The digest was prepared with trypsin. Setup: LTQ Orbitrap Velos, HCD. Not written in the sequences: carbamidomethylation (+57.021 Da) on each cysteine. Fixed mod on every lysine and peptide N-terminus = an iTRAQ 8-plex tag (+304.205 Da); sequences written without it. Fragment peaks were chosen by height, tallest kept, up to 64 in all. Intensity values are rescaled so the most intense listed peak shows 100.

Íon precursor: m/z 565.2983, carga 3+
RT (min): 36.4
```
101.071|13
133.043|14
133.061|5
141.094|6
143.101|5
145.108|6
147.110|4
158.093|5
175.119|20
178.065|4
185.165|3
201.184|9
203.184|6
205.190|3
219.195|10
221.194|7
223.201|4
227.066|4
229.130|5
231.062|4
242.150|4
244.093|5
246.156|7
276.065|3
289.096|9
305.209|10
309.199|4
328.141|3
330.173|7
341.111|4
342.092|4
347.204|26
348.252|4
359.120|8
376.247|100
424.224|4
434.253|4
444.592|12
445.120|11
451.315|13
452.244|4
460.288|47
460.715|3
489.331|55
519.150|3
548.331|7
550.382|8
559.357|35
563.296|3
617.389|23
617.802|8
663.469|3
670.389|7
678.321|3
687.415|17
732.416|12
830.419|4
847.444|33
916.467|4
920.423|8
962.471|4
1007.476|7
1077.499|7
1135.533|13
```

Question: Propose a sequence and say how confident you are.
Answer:
1. AIQDDCQVITAR, 99%

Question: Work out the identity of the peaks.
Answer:
101.07	immonium Q
133.04	immonium C(cam)
158.09	y1-NH3
175.12	y1
229.13	y2-NH3
231.06	int(DD)
242.15	int(IQ)
244.09	int(QD)
246.16	y2
276.07	int(DC)
289.10	int(CQ)
305.21	tag ion
330.17	y3-NH3
347.20	y3
348.25	a1
359.12	int(QDD)
376.25	b1
424.22	y7^2
460.29	y4
489.33	b2
519.15	int(QDDC)
559.36	y5
617.39	b3
670.39	y6-NH3
687.42	y6
732.42	b4
830.42	b5-NH3
847.44	b5
962.47	y8
1007.48	b6
1077.50	y9
1135.53	b7

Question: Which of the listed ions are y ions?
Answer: y1, y2, y3, y4, y5, y6, y7, y8 and y9.